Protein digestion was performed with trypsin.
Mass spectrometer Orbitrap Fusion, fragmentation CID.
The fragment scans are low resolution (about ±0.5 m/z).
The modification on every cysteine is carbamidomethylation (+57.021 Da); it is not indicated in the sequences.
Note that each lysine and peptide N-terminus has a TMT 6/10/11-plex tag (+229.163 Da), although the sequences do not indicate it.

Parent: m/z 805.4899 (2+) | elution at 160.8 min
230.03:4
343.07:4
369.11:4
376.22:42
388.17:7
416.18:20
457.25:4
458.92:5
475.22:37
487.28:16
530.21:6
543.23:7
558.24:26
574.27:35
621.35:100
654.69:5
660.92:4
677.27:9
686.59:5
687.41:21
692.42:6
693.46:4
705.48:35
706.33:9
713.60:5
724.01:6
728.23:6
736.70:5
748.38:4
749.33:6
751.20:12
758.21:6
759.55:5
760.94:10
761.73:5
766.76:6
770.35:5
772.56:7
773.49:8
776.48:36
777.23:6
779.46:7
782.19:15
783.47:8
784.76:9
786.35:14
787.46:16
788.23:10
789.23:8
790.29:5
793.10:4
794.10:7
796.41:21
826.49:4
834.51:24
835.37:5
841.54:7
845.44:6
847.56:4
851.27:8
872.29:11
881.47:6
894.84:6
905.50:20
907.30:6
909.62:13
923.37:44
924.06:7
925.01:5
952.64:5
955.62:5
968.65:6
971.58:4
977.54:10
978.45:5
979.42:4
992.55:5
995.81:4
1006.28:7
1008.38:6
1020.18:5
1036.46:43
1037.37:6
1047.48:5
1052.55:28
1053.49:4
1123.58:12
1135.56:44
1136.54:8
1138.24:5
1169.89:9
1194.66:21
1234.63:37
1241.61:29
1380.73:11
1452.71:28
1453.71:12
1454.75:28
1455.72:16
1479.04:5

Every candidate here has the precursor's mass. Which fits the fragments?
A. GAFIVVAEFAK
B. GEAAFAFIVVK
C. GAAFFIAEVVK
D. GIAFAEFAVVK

B = GEAAFAFIVVK. Tally of matched b and y ions: 4 for A, 18 for B, 8 for C and 7 for D.

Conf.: secure
Peak annotations:
- y1, 376.22
- a2, 388.17
- b2, 416.18
- y2-H2O, 457.25
- y2, 475.22
- b3, 487.28
- a4, 530.21
- b4, 558.24
- y3, 574.27
- a5, 677.27
- y4, 687.41
- b5, 705.48
- b5 isotope, 706.33
- a6, 748.38
- b6, 776.48
- p-H2O^2+, 796.41
- y5, 834.51
- y5 isotope, 835.37
- y6, 905.50
- b7, 923.37
- b8, 1036.46
- b8 isotope, 1037.37
- y7, 1052.55
- y7 isotope, 1053.49
- y8, 1123.58
- b9, 1135.56
- b9 isotope, 1136.54
- y9, 1194.66
- b10, 1234.63